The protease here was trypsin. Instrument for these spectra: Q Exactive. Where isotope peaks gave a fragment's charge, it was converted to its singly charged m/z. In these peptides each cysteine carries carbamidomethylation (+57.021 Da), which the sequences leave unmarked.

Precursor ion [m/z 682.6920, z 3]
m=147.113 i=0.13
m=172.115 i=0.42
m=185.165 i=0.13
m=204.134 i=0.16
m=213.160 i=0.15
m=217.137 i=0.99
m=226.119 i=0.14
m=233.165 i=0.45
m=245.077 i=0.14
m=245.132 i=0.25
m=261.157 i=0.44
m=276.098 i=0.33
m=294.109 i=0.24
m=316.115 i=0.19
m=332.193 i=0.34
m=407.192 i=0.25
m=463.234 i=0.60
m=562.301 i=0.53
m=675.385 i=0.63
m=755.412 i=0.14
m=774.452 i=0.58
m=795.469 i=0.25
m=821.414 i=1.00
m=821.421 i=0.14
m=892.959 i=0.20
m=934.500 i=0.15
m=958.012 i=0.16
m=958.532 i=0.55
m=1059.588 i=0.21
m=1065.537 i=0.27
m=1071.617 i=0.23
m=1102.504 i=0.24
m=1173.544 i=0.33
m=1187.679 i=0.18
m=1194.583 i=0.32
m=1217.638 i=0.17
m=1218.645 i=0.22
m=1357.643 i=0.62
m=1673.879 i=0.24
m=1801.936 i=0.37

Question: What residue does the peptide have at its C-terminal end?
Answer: Lysine [K].

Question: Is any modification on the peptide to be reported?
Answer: No, none.

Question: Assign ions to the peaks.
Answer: y1 +K 147.11, y2 +N 261.16, y3 +A 332.19, y4 +M 463.23, y5 +V 562.30, y6 +L 675.39, y7 +V 774.45, y10 +DAV 1059.59, y11 +K 1187.68, y15 1673.88, y16 +Q 1801.94, y17(2+) +L 958.01, b2 +ML 245.13, b9 1102.50, b10 +A 1173.54, y16-NH3(2+) 892.96, a2 217.14, internal VL-CO 185.17, internal VL 213.16, internal ED 245.08

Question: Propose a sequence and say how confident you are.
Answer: MLQEDELKDAVVLVMANK [99%]

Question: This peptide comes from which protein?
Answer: ADP-ribosylation factor 4 (NEMVEDRAFT_v1g238733, A7RJE1), residues 110 to 127; the same sequence is also encoded elsewhere (other genes: 1).

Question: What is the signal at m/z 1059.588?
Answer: m/z 1059.588 is due to y10, that is, the last 10 residues (DAVVLVMANK), charge 1+.

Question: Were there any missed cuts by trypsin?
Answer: The count is 1, after K8.